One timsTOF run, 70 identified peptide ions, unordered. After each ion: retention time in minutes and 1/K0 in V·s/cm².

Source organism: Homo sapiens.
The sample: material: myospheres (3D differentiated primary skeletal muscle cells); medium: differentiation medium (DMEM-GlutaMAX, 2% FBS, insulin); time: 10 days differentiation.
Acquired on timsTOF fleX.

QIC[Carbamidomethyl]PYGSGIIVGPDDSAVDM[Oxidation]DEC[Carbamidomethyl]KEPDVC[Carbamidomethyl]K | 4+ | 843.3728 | 27.8 min | 1.036
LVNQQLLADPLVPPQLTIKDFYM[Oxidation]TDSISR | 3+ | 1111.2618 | 40.3 min | 1.131
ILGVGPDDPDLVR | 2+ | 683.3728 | 30.1 min | 0.948
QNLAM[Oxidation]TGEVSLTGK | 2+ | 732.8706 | 20.6 min | 0.961
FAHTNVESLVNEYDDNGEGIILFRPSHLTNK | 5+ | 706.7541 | 33.8 min | 0.919
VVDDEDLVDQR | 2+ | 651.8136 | 18.3 min | 0.912
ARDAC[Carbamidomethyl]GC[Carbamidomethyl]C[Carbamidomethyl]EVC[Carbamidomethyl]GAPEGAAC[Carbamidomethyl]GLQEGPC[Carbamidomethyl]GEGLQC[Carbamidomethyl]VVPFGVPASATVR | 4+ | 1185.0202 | 33.9 min | 1.017
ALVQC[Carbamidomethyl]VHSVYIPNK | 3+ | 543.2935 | 22.1 min | 0.856
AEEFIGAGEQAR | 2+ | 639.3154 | 17.5 min | 0.881
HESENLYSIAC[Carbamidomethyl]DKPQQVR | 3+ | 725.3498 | 19.0 min | 0.865
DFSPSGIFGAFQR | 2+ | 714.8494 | 39.4 min | 0.940
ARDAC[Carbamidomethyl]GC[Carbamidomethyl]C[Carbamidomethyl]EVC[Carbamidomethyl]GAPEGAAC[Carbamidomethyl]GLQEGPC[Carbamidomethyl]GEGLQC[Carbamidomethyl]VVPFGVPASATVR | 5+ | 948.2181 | 34.0 min | 1.109
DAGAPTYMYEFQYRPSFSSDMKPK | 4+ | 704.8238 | 30.7 min | 0.916
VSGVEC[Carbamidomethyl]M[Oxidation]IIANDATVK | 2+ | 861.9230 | 23.7 min | 1.025
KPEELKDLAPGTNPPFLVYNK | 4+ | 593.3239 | 29.4 min | 0.863
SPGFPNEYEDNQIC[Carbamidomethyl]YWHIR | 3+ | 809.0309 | 31.5 min | 0.964
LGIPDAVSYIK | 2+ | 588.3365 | 32.4 min | 0.900
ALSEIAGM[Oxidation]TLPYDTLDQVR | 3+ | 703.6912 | 33.7 min | 0.929
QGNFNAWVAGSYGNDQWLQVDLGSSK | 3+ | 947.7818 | 38.5 min | 0.976
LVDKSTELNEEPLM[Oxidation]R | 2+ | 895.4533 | 17.7 min | 1.077
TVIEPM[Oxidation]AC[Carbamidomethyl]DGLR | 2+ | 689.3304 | 19.6 min | 0.925
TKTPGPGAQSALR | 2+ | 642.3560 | 8.8 min | 0.892
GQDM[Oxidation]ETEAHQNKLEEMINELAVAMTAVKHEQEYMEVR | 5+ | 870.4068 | 41.9 min | 1.000
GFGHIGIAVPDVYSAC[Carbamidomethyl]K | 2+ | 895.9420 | 30.7 min | 1.075
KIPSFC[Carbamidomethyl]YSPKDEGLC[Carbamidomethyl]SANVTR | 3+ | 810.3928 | 23.1 min | 0.924
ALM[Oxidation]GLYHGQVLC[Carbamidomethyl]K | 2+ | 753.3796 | 20.7 min | 1.034
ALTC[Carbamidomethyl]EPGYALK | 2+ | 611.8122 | 20.0 min | 0.909
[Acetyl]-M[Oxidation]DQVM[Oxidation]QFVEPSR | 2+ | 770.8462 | 27.5 min | 0.974
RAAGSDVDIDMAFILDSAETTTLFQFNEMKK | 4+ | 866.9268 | 42.0 min | 1.043
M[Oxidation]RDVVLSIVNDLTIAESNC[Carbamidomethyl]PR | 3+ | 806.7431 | 39.3 min | 0.897
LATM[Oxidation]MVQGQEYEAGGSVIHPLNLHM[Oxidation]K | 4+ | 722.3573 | 25.5 min | 0.911
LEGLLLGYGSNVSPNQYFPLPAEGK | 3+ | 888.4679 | 40.6 min | 0.968
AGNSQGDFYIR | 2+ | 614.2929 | 19.9 min | 0.876
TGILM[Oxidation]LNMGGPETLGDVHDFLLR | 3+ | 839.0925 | 40.9 min | 0.980
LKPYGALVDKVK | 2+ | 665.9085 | 17.8 min | 0.954
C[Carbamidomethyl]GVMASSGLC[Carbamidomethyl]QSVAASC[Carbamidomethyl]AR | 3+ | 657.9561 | 22.0 min | 0.888
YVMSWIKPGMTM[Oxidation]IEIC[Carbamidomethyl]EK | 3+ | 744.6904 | 31.8 min | 0.895
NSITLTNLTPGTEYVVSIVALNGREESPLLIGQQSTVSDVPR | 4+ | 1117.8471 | 41.9 min | 1.248
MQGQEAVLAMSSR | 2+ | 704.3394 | 22.3 min | 0.941
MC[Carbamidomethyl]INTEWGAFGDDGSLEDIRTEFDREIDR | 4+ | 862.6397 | 38.8 min | 1.017
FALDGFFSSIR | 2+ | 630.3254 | 40.3 min | 0.894
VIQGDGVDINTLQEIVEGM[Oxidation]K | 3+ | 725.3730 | 38.6 min | 0.917
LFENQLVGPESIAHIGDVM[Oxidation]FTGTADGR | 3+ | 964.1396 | 36.3 min | 1.007
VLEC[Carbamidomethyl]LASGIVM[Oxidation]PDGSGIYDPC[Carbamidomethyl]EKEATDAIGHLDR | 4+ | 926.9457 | 33.3 min | 1.106
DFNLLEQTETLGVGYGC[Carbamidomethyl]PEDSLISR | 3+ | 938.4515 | 41.7 min | 0.980
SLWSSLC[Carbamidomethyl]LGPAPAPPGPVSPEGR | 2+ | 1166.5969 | 37.5 min | 1.211
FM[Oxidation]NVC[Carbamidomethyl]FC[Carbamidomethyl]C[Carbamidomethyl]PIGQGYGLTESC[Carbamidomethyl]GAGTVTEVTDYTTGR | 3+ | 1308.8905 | 35.9 min | 1.134
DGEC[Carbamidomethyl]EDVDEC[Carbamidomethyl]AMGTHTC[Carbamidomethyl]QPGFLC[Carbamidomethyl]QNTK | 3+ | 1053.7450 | 23.9 min | 0.995
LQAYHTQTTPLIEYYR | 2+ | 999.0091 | 26.0 min | 1.139
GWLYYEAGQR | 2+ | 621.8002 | 26.8 min | 0.896
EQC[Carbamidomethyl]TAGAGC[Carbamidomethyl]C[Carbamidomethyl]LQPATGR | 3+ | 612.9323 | 13.2 min | 0.860
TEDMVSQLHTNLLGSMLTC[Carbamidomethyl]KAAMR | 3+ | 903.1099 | 34.2 min | 1.020
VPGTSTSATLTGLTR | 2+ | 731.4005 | 22.8 min | 0.969
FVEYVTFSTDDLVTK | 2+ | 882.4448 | 34.3 min | 1.077
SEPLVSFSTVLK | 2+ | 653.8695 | 34.1 min | 0.930
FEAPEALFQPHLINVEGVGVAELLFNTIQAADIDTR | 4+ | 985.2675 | 42.1 min | 1.163
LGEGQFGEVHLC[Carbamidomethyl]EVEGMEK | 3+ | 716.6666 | 28.6 min | 0.866
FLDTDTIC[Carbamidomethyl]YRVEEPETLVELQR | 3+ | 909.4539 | 34.6 min | 0.988
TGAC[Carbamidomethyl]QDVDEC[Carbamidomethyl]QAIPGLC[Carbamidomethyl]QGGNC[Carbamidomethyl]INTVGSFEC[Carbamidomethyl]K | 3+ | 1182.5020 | 31.4 min | 1.089
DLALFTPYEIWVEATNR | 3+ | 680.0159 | 42.1 min | 0.903
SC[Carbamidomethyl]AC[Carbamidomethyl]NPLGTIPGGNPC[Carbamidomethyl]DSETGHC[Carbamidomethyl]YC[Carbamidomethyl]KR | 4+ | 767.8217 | 20.2 min | 0.915
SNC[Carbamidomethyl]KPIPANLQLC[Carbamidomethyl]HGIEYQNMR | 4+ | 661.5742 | 23.9 min | 0.890
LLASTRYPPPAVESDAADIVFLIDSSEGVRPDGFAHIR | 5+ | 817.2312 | 41.4 min | 0.989
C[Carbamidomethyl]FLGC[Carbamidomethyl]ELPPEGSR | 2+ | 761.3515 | 26.3 min | 0.955
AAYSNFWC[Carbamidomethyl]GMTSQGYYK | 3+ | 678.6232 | 33.2 min | 0.894
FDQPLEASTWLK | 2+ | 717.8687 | 33.3 min | 0.989
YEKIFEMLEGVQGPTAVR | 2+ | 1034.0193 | 35.9 min | 1.142
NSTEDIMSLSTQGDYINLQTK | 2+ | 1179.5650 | 33.3 min | 1.232
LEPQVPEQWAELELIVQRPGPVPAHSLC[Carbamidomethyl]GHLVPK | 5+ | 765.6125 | 36.6 min | 0.960
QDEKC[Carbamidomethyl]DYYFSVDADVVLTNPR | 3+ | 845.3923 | 32.6 min | 1.058